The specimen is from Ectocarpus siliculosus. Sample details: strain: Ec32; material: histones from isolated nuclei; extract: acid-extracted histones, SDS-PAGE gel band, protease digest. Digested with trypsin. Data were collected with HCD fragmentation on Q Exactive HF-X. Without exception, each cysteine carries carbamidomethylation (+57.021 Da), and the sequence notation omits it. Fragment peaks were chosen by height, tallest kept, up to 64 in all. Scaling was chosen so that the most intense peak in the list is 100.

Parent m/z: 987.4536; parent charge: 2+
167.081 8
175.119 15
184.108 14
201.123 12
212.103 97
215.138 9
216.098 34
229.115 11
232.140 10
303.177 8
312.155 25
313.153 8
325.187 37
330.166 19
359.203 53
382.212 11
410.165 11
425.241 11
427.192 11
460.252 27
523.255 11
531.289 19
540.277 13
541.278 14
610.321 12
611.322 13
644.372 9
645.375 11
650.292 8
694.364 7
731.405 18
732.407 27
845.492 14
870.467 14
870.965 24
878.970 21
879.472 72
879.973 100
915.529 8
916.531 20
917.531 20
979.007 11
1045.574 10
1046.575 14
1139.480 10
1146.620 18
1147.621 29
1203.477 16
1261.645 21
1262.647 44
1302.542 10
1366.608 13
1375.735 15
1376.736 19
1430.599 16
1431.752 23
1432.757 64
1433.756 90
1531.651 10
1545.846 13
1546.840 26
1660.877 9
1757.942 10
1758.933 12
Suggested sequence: DLTLTGAVDQM[Oxidation]YSEMAGR 90%
Formula: C81H132N22O31S2; Calculated mass: 1972.8870 Da; Share of listed intensity explained: 14%; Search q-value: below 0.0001; Source protein: Ribosomal protein L18 (Esi_0321_0011, D8LL36); Location: 157-174; Protein's organism: Ectocarpus siliculosus; Observed mass: 1972.893 Da
Explained peaks: y1 (175.119) | a2 (201.123) | b2 (229.115) | y2 (232.140) | y3 (303.177) | b3-H2O (312.155) | b3 (330.166) | b4-H2O (425.241) | y6 (650.292) | y10-CH4SO (1139.480) | y10 (1203.477) | y11 (1302.542) | y13-CH4SO (1366.608) | y13 (1430.599) | y14 (1531.651)